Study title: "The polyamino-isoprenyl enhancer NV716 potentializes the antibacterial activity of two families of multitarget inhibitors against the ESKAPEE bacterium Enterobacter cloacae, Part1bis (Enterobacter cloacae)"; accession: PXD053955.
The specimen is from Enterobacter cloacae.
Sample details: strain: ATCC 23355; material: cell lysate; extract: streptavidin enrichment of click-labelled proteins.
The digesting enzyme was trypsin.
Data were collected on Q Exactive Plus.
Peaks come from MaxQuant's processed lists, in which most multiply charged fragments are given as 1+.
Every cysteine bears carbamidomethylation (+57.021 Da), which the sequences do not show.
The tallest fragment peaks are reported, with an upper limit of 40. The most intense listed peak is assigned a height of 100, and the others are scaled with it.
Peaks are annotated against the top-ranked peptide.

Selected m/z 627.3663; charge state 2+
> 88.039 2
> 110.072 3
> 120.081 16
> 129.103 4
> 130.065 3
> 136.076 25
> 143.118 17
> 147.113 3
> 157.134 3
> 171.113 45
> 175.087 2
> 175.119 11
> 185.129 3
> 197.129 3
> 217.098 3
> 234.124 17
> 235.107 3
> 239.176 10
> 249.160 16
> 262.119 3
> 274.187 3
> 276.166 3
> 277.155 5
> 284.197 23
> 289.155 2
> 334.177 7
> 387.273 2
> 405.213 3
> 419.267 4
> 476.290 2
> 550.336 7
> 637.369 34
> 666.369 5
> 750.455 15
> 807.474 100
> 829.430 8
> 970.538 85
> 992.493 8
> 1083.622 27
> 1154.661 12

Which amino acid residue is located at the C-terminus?
Arginine, written R.

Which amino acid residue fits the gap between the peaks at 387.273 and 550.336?
The gap comes to 163.063. The residue that fits is tyrosine (Y), residue mass 163.063.

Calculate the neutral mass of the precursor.
Using (m/z − 1.00728) × 2, the mass is 1252.718 Da.

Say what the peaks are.
175.119 y1; 274.187 y2; 387.273 y3; 550.336 y4; 637.369 y5; 750.455 y6; 807.474 y7; 970.538 y8; 1083.622 y9; 1154.661 y10; 171.113 b2; 284.197 b3; 143.118 a2; 157.134 int AL-CO; 185.129 int AL; 249.160 int LY-CO; 277.155 int LY; 334.177 int LYG; 405.213 int ALYG; 136.076 imm(Y)

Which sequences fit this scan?
VALYGISYLVR
Confidence in the match: 99%

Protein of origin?
Formate acetyltransferase (TUM16652_11700, A0ABD0BM15), residues 189 to 199; the same sequence is also encoded elsewhere (other genes: 1).

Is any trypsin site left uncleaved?
Zero missed sites.